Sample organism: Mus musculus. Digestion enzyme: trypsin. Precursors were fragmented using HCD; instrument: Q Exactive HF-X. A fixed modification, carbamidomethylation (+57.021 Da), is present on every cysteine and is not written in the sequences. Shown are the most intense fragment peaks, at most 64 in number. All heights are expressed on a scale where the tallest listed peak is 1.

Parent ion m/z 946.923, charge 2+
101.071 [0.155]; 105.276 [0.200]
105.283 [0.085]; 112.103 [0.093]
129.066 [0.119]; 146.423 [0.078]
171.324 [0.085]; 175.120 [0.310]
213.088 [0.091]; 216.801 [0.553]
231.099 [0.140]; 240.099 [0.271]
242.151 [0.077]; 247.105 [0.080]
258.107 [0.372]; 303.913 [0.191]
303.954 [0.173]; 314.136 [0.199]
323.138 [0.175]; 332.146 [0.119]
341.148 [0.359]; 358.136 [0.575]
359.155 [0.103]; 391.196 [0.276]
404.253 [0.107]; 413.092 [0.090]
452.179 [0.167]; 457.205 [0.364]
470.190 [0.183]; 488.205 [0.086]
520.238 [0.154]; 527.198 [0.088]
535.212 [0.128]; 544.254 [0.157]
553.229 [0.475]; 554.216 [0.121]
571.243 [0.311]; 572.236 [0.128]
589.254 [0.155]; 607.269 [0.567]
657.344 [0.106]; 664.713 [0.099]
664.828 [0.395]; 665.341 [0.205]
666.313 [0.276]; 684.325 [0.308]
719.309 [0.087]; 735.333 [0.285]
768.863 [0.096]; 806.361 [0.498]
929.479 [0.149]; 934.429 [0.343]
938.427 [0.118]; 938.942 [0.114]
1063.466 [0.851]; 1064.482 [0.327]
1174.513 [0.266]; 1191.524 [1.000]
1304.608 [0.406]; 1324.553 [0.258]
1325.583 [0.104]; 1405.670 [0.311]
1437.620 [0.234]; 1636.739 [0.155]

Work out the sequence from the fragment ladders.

For the precursor at m/z 946.923 in charge state 2+, the neutral mass is 1891.831 Da.

Start at 19.018 (water plus a proton) and follow the y series from the C-terminus:
y1 175.120: +156.102 = R
y3 391.196: +216.076 = possibly D + T, or E + S (order not shown)
y4 520.238: +129.042 = E
y5 607.269: +87.031 = S
y6 735.333: +128.064 = Q
y7 806.361: +71.028 = A
y8 934.429: +128.068 = Q
y9 1063.466: +129.037 = E
y10 1191.524: +128.058 = Q
y11 1304.608: +113.084 = L/I
y12 1405.670: +101.062 = T
How far from the last y ion to MH+? 487.17 = an unresolved gap

Reading from the N-terminal end, the b series starts at a proton (1.007):
b2 258.107: +257.100 = possibly A + W, or C(+57.02) + P, or E + Q (order not shown)
b3 359.155: +101.048 = T
b4 488.205: +129.050 = E
b5 589.254: +101.049 = T

What the steps support is <gap 257.100>TETLQEQAQSE<gap 216.076>R; they leave the rest open. Each L may be isoleucine.

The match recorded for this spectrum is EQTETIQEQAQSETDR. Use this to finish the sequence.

257.100 Da is EQ, whose residues add up to 257.101.
216.076 Da is TD, whose residues add up to 216.075.
Total: 1891.840 Da calculated, 1891.831 Da from the precursor.

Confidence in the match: fairly high
Fragment assignments: 101.071: Q immonium | 175.120: y_1 | 213.088: int. TE-H2O | 231.099: int. TE | 240.099: b_2-H2O | 242.151: int. IQ | 258.107: b_2 | 314.136: int. TET-H2O | 332.146: int. TET | 341.148: b_3-H2O | 359.155: b_3 | 391.196: y_3 | 457.205: int. QEQA | 470.190: b_4-H2O | 488.205: b_4 | 520.238: y_4 | 571.243: b_5-H2O | 589.254: b_5 | 607.269: y_5 | 684.325: b_6-H2O | 735.333: y_6 | 806.361: y_7 | 934.429: y_8 | 938.427: precursor-NH3++ | 1063.466: y_9 | 1174.513: y_10-NH3 | 1191.524: y_10 | 1304.608: y_11 | 1405.670: y_12